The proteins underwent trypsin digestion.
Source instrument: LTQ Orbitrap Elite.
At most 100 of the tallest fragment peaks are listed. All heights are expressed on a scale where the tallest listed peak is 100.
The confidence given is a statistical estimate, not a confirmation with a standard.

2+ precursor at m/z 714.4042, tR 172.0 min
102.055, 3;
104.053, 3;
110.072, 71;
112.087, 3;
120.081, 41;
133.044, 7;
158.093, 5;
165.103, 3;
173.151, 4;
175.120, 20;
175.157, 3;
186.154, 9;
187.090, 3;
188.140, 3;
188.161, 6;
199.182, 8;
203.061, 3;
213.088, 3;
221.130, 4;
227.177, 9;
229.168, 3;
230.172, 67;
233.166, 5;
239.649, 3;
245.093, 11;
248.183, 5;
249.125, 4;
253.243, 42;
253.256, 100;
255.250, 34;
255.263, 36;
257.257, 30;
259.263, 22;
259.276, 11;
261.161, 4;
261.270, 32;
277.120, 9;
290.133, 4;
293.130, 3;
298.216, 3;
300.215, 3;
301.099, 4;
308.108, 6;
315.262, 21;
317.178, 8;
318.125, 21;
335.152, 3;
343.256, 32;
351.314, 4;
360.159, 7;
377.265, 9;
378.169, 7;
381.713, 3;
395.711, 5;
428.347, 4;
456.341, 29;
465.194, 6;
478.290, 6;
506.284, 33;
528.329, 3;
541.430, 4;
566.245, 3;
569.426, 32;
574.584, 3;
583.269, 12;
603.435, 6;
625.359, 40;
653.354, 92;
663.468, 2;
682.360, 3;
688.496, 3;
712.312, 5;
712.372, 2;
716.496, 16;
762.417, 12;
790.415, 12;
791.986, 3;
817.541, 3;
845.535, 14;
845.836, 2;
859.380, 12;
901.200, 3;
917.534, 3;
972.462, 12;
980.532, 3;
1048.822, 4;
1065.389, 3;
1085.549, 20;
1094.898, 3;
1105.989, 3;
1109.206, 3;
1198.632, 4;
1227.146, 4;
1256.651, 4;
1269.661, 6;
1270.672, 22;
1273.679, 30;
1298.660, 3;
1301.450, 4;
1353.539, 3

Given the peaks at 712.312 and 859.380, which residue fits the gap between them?
Observed difference: 147.068. Matching residue: phenylalanine (F). Residue mass: 147.068.

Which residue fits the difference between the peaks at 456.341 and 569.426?
The gap is 113.085, which matches leucine or isoleucine (L/I), residue mass 113.084.

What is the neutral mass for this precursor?
1426.794 Da, where the mass equals 2 times (m/z − 1.00728).

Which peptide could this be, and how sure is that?
(tmt)-LLIFETFC(cam)R, probability 0.99

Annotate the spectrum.
175.120: y1+ +R
335.152: y2+ +C(cam)
583.269: y4+ +TF
712.312: y5+ +E
859.380: y6+ +F
972.462: y7+ +I
1085.549: y8+ +L
343.256: b1+ +(tmt)-L
456.341: b2+ +L
569.426: b3+ +I
716.496: b4+ +F
845.535: b5+ +E
158.093: y1-NH3+
318.125: y2-NH3+
465.194: y3-NH3+
566.245: y4-NH3+
315.262: a1+
428.347: a2+
541.430: a3+
688.496: a4+
817.541: a5+
360.159: internal FET-H2O
378.169: internal FET
102.055: imm E
112.087: imm R-NH3
120.081: imm F
133.044: imm C(cam)
230.172: intact tag

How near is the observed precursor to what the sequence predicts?
theoretical_mz=714.3996; error=+6.5 ppm.

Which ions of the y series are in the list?
y1, y2, y4, y5, y6, y7 and y8.